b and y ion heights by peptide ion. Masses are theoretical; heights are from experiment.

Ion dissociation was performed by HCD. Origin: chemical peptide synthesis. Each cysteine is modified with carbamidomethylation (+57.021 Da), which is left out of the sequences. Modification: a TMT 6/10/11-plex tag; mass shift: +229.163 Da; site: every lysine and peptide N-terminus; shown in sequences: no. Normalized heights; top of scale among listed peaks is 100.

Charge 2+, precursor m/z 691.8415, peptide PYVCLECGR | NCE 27
175.119; 56 y1 / 232.140; 18 y2 / 392.171; 100 y3 / 490.286; 39 b2 / 521.214; 18 y4 / 589.355; 87 b3 / 634.298; 9 y5 / 749.385; 31 b4
862.469; 29 b5 / 893.397; 26 y7 / 991.512; 92 b6 / 1056.460; 20 y8 / 1151.543; 17 b7

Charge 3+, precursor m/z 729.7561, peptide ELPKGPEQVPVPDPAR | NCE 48
175.119; 50 y1 / 246.156; 3 y2 / 343.209; 100 y3 / 359.213; 40 b1 / 463.807; 5 b4(2+) / 472.297; 18 b2 / 492.318; 7 b5(2+) / 540.845; 1 b6(2+)
555.289; 2 y5 / 569.350; 2 b3 / 605.366; 11 b7(2+) / 669.395; 12 b8(2+) / 718.929; 1 b9(2+) / 751.410; 4 y7

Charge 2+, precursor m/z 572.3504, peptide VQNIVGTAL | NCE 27
132.102; 15 y1 / 203.139; 37 y2 / 361.208; 9 y4 / 571.340; 32 b3 / 684.424; 100 b4 / 783.493; 53 b5 / 840.514; 28 b6 / 941.562; 29 b7

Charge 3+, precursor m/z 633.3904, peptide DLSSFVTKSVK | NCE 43
345.197; 100 b1 / 376.276; 59 y1 / 458.281; 25 b2 / 460.321; 8 y4(2+) / 475.344; 20 y2 / 510.845; 11 y5(2+) / 545.313; 22 b3 / 560.379; 7 y6(2+)
562.376; 38 y3 / 632.345; 28 b4 / 633.913; 5 y7(2+) / 668.897; 7 b8(2+) / 677.429; 5 y8(2+) / 712.414; 9 b9(2+) / 720.945; 8 y9(2+) / 761.948; 3 b10(2+)
777.487; 9 y10(2+) / 779.414; 29 b5 / 878.482; 19 b6 / 919.634; 3 y4 / 979.530; 7 b7 / 1020.682; 6 y5 / 1119.750; 2 y6

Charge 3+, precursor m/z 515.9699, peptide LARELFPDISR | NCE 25
175.119; 12 y1 / 285.700; 8 b3(2+) / 294.161; 9 y5(2+) / 343.254; 1 b1 / 350.221; 6 b4(2+) / 367.695; 2 y6(2+) / 375.235; 49 y3 / 406.763; 4 b5(2+)
480.297; 13 b6(2+) / 490.262; 2 y4 / 528.824; 1 b7(2+) / 586.337; 100 b8(2+) / 602.328; 2 y10(2+) / 642.879; 11 b9(2+) / 686.395; 18 b10(2+) / 734.383; 4 y6
847.467; 3 y7 / 959.588; 1 b6 / 976.510; 4 y8

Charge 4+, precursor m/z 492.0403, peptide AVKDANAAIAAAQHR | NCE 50
175.119; 42 y1 / 291.659; 2 y5(2+) / 301.207; 18 b1 / 312.178; 13 y2 / 379.270; 13 b3(2+) / 400.276; 10 b2 / 436.784; 95 b4(2+) / 440.236; 7 y3
472.302; 32 b5(2+) / 511.274; 15 y4 / 529.324; 100 b6(2+) / 564.843; 25 b7(2+) / 582.311; 19 y5 / 600.361; 7 b8(2+) / 653.348; 26 y6 / 766.432; 5 y7

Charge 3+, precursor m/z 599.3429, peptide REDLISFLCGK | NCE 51
193.639; 5 b1(2+) / 258.161; 5 b2(2+) / 315.674; 100 b3(2+) / 372.216; 8 b4(2+) / 376.276; 9 y1 / 386.271; 5 b1 / 428.758; 3 b5(2+) / 433.297; 19 y2
472.274; 2 b6(2+) / 515.314; 3 b2 / 593.328; 14 y3 / 630.341; 24 b3 / 706.412; 3 y4 / 743.425; 6 b4 / 856.509; 1 b5 / 943.541; 1 b6

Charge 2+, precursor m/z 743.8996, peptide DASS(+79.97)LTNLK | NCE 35
345.197; 86 b1 / 376.276; 100 y1 / 416.234; 49 b2 / 489.360; 32 y2 / 503.266; 35 b3 / 603.403; 35 y3 / 817.534; 31 y5 / 984.533; 3 y6
1142.602; 10 y8

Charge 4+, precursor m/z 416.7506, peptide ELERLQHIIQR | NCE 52
175.119; 100 y1 / 303.178; 30 y2 / 359.213; 70 b1 / 379.224; 43 b4(2+) / 416.262; 58 y3 / 472.297; 30 b2 / 499.795; 2 b6(2+) / 529.346; 15 y4
601.339; 30 b3

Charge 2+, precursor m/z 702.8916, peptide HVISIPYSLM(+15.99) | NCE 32
166.053; 49 y1 / 279.137; 23 y2 / 366.169; 10 y3 / 367.229; 9 b1 / 390.252; 4 b5(2+) / 438.779; 4 b6(2+) / 466.298; 19 b2 / 520.311; 2 b7(2+)
529.233; 3 y4 / 563.827; 3 b8(2+) / 579.382; 25 b3 / 626.285; 41 y5 / 666.414; 58 b4 / 739.370; 1 y6 / 779.498; 100 b5 / 876.550; 3 b6
1039.614; 16 b7 / 1126.646; 8 b8 / 1239.730; 3 b9

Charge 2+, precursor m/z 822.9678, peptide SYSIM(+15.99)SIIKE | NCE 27
317.202; 21 b1 / 480.266; 27 b2 / 505.318; 46 y2 / 567.298; 24 b3 / 618.402; 37 y3 / 680.382; 33 b4 / 731.486; 15 y4 / 749.441; 100 b9(2+)
818.518; 38 y5 / 827.417; 16 b5 / 914.449; 9 b6 / 965.554; 22 y6 / 1027.533; 18 b7 / 1078.638; 10 y7 / 1140.617; 13 b8 / 1165.670; 14 y8
1328.733; 11 y9

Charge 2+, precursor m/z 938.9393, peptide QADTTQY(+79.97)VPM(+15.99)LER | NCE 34
175.119; 47 y1 / 304.162; 13 y2 / 358.229; 58 b1 / 417.246; 24 y3 / 429.266; 29 b2 / 544.293; 100 b3 / 645.341; 18 b4 / 661.334; 20 y5
746.388; 12 b5 / 760.402; 4 y6 / 874.447; 21 b6 / 1003.432; 2 y7 / 1117.476; 17 b7 / 1216.545; 26 b8 / 1232.538; 2 y9 / 1333.586; 6 y10
1448.613; 3 y11 / 1519.650; 3 y12 / 1702.760; 2 b12